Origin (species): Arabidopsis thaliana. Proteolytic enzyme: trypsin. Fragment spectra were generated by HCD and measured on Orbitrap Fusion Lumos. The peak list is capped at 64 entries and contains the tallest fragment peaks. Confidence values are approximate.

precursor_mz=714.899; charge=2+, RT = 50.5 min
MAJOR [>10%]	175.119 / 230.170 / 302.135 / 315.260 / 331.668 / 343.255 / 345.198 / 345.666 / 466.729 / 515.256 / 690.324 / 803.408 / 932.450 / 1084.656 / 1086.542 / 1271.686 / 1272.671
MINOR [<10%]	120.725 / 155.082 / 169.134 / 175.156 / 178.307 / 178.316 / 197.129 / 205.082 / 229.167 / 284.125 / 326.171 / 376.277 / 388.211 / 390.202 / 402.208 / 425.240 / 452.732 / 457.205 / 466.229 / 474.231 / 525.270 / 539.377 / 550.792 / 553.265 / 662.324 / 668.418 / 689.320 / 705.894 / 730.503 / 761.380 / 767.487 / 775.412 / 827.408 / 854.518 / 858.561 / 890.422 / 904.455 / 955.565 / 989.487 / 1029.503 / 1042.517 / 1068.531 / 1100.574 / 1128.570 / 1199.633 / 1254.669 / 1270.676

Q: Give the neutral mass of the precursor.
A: By the relation M = (m/z − 1.00728) × 2, M is 1427.783 Da.

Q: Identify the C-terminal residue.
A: That is arginine (R).

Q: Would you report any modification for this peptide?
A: Yes - a TMT 6/10/11-plex tag on the N-terminus.

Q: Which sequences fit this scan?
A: (+229.16)-IPVEVSTPSDR (prob. 0.99)

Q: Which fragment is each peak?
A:
175.119 y1 +R
474.231 y4 +PSD
761.380 y7 +VST
890.422 y8 +E
989.487 y9 +V
1086.542 y10 +P
343.255 b1 +(+229.16)-I
539.377 b3 +PV
668.418 b4 +E
767.487 b5 +V
854.518 b6 +S
955.565 b7 +T
1254.669 b10 +PSD
457.205 y4-NH3
1068.531 y10-H2O
315.260 a1
705.894 prec-H2O++
326.171 internal PVE
425.240 internal PVEV
230.170 tag ion
Looks chimeric with: (+229.16)-DPEQGALLK(+229.16)/2 at m/z 714.93, with y1 376.277, y5 730.503, b6 827.408, y6 858.561, y8 1084.656